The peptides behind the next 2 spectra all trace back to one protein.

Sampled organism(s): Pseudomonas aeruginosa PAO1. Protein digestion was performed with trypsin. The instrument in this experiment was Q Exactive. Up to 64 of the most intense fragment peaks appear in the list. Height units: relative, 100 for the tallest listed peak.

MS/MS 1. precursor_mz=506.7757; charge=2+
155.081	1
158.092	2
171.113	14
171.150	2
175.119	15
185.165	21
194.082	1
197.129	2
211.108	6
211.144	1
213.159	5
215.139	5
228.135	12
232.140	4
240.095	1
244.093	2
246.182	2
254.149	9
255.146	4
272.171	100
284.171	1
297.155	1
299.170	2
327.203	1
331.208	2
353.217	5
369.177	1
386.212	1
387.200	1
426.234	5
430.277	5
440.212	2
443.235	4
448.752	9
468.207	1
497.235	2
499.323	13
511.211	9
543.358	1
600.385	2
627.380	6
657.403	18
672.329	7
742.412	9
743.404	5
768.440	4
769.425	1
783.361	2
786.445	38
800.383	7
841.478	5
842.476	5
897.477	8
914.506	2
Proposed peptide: LVQGLDDPR 0.99
Annotated peaks:
y1+ 175.12
y2+ 272.17
y3+ 387.20
y6+ 672.33
y7+ 800.38
b2+ 213.16
y1-NH3+ 158.09
y2-NH3+ 255.15
y7-NH3+ 783.36
a2+ 185.17
int GL 171.11
int QGL 299.17
Probably co-isolated: VQEGGLVVGR/2 at m/z 507.29, with b2+ 228.14, y2+ 232.14, y3+ 331.21, y4+ 430.28, y5+ 543.36, y6+ 600.39, y7+ 657.40, y8+ 786.45, y9+ 914.51

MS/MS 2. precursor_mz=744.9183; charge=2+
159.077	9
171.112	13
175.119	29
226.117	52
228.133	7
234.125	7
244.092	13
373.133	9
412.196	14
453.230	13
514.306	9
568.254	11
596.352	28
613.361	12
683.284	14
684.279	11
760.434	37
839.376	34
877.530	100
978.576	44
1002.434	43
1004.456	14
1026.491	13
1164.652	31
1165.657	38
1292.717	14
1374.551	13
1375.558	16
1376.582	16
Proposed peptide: VPQWTPALPQPVR 0.99
Annotated peaks:
y1+ 175.12
y5+ 596.35
y8+ 877.53
y9+ 978.58
y10+ 1164.65
y11+ 1292.72
int PQW 412.20
y10+ iso1 1165.66
Probably co-isolated: IGGEEYGVDDFMR/2 at m/z 744.33, with b2+ 171.11, b3+ 228.13, y3+ 453.23, y4+ 568.25, y5+ 683.28, y7+ 839.38, y8+ 1002.43

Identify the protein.
D-lactate dehydrogenase (cytochrome) (PA4772, Q9HV36).

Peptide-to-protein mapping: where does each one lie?
VPQWTPALPQPVR (676-688), LVQGLDDPR (798-806).

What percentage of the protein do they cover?
They cover 22 of 938 residues (2%).